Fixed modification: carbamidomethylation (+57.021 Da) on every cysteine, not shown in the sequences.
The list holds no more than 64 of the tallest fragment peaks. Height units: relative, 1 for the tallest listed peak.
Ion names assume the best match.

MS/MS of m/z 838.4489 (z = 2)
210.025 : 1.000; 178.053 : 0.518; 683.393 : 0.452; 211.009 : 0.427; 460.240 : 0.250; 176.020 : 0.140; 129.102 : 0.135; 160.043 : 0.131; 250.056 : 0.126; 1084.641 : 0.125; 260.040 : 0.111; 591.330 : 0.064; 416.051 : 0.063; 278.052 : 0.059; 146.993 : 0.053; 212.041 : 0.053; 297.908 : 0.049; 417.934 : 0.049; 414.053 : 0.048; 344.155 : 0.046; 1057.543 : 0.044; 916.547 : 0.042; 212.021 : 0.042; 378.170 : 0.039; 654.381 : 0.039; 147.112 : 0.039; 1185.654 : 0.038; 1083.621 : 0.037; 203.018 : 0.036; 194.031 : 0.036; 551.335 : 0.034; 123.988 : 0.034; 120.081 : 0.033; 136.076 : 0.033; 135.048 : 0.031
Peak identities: 147.11 (y1 +K); 460.24 (y4 +PSE); 1057.54 (y9); 1185.65 (y10 +K); 378.17 (b3 +FTE); 129.10 (y1-H2O); 120.08 (imm(F))
Likeliest peptide: FTELKEQLQVPSEK, probable
Modified residues: none | Chemical formula: C75H122N18O25 | Mass error: +0.2 ppm | Backbone bonds with an ion: 5 of 13 | Precursor neutral mass: 1674.883 Da

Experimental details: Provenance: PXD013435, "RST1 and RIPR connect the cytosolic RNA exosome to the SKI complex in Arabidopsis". The sample was obtained from Arabidopsis thaliana. Sample conditions: strain: Col-0; material: flower buds. For digestion, trypsin was used. Which instrument? Q Exactive.